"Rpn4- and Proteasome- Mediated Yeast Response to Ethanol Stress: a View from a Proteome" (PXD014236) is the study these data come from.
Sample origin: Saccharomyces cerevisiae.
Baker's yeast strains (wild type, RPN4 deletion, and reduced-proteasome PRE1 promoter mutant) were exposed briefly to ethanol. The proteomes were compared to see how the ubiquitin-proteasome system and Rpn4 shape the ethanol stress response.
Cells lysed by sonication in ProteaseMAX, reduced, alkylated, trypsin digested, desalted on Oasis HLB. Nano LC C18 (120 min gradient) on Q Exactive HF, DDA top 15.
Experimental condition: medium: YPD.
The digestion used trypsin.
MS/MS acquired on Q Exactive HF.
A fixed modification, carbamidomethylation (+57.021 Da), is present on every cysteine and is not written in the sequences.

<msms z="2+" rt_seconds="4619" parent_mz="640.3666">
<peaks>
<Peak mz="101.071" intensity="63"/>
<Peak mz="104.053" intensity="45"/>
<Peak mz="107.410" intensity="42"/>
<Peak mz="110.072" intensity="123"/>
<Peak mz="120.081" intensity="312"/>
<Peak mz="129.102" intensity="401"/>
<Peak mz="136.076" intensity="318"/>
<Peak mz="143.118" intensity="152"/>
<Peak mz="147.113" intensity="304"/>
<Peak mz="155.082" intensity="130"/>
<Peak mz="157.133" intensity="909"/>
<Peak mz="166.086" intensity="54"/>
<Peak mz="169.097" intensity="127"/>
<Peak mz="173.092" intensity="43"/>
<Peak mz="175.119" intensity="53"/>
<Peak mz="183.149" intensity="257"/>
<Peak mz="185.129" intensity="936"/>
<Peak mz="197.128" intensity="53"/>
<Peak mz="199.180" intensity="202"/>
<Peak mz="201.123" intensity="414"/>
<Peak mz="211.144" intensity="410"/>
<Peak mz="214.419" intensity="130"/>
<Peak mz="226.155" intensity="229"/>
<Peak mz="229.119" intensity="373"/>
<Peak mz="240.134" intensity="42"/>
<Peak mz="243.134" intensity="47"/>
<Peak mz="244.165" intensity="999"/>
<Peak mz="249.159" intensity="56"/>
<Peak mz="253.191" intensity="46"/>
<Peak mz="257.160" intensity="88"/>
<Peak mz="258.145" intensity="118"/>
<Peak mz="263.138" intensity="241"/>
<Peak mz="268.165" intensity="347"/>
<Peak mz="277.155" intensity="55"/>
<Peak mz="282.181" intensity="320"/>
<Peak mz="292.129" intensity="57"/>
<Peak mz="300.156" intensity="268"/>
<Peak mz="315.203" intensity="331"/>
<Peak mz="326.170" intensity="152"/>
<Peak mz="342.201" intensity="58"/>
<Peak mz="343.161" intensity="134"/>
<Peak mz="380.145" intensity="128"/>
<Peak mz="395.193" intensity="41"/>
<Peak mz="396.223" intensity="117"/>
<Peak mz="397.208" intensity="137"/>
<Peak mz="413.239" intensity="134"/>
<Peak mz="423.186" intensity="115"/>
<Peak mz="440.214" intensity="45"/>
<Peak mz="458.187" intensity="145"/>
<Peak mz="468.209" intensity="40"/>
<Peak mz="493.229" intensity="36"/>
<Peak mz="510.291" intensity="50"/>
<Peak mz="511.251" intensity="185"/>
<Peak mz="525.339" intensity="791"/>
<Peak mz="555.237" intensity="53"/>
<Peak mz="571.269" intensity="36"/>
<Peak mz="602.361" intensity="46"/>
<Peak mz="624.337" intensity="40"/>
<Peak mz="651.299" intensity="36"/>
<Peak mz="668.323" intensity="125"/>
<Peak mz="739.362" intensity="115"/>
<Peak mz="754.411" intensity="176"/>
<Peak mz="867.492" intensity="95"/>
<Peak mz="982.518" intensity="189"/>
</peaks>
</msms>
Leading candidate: IAIDINDPLAPK
Reliability: secure
Runners-up: nothing close
Monoisotopic mass: 1278.7184 Da; Precursor error: +0.2 ppm; Intensity explained: 55%; Cleavages seen: 8 of 11; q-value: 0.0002; Organism: Saccharomyces cerevisiae; Measured neutral mass: 1278.719 Da
Matched peaks: 129.102 is y(1)-H2O, 147.113 is y(1), 157.133 is a(2), 185.129 is b(2), 226.155 is y(2)-H2O, 244.165 is y(2), 282.181 is internal-PLA, 300.156 is internal-AID, 315.203 is y(3), 326.170 is internal-DPL, 342.201 is internal-IDI, 343.161 is internal-DIN, 397.208 is internal-DPLA, 413.239 is b(4), 440.214 is internal-INDP, 458.187 is internal-DIND, 525.339 is y(5), 754.411 is y(7), 867.492 is y(8), 982.518 is y(9)